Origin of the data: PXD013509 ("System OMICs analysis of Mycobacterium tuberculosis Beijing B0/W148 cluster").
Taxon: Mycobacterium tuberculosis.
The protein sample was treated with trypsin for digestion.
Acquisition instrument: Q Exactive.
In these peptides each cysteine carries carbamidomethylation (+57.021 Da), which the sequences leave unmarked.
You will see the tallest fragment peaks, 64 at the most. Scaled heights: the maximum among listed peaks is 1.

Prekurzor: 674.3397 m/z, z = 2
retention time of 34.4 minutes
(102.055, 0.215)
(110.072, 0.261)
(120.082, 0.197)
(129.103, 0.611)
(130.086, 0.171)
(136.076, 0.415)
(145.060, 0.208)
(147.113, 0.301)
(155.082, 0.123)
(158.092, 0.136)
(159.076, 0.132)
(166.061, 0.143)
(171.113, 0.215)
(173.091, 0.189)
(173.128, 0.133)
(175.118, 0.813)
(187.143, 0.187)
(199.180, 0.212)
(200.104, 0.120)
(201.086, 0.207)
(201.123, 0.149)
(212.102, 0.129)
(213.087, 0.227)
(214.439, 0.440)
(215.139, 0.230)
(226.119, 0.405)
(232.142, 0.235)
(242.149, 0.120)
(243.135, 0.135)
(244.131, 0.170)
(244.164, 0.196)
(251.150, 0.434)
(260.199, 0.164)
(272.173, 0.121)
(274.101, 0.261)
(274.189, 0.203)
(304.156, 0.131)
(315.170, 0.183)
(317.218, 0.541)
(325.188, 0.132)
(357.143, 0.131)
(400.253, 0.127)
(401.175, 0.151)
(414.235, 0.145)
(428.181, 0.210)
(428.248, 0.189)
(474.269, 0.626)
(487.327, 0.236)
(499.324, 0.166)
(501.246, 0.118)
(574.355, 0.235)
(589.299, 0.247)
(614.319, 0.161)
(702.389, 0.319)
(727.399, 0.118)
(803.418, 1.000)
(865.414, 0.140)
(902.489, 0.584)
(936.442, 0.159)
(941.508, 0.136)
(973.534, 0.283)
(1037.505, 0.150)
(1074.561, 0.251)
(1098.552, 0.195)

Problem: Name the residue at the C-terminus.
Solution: Residue: arginine (R).

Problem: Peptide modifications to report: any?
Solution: No.

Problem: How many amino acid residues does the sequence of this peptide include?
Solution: The peptide has 13 residues.

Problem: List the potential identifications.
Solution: SGETAVTLDGIER (0.99)

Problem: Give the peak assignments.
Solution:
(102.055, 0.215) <Imm-E>
(110.072, 0.261) <?>
(120.082, 0.197) <?>
(129.103, 0.611) <?>
(130.086, 0.171) <?>
(136.076, 0.415) <?>
(145.060, 0.208) <b2>
(147.113, 0.301) <?>
(155.082, 0.123) <?>
(158.092, 0.136) <y1-NH3>
(159.076, 0.132) <?>
(166.061, 0.143) <?>
(171.113, 0.215) <?>
(173.091, 0.189) <?>
(173.128, 0.133) <?>
(175.118, 0.813) <y1>
(187.143, 0.187) <?>
(199.180, 0.212) <?>
(200.104, 0.120) <?>
(201.086, 0.207) <?>
(201.123, 0.149) <?>
(212.102, 0.129) <?>
(213.087, 0.227) <?>
(214.439, 0.440) <?>
(215.139, 0.230) <?>
(226.119, 0.405) <?>
(232.142, 0.235) <?>
(242.149, 0.120) <?>
(243.135, 0.135) <?>
(244.131, 0.170) <?>
(244.164, 0.196) <?>
(251.150, 0.434) <?>
(260.199, 0.164) <?>
(272.173, 0.121) <?>
(274.101, 0.261) <b3>
(274.189, 0.203) <?>
(304.156, 0.131) <y2>
(315.170, 0.183) <?>
(317.218, 0.541) <?>
(325.188, 0.132) <?>
(357.143, 0.131) <b4-H2O>
(400.253, 0.127) <?>
(401.175, 0.151) <?>
(414.235, 0.145) <?>
(428.181, 0.210) <b5-H2O>
(428.248, 0.189) <?>
(474.269, 0.626) <y4>
(487.327, 0.236) <?>
(499.324, 0.166) <?>
(501.246, 0.118) <?>
(574.355, 0.235) <?>
(589.299, 0.247) <y5>
(614.319, 0.161) <?>
(702.389, 0.319) <y6>
(727.399, 0.118) <?>
(803.418, 1.000) <y7>
(865.414, 0.140) <?>
(902.489, 0.584) <y8>
(936.442, 0.159) <?>
(941.508, 0.136) <?>
(973.534, 0.283) <y9>
(1037.505, 0.150) <?>
(1074.561, 0.251) <y10>
(1098.552, 0.195) <?>

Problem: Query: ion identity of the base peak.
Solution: Peak m/z 803.418 -> y7: the last 7 residues (TLDGIER), charge 1+.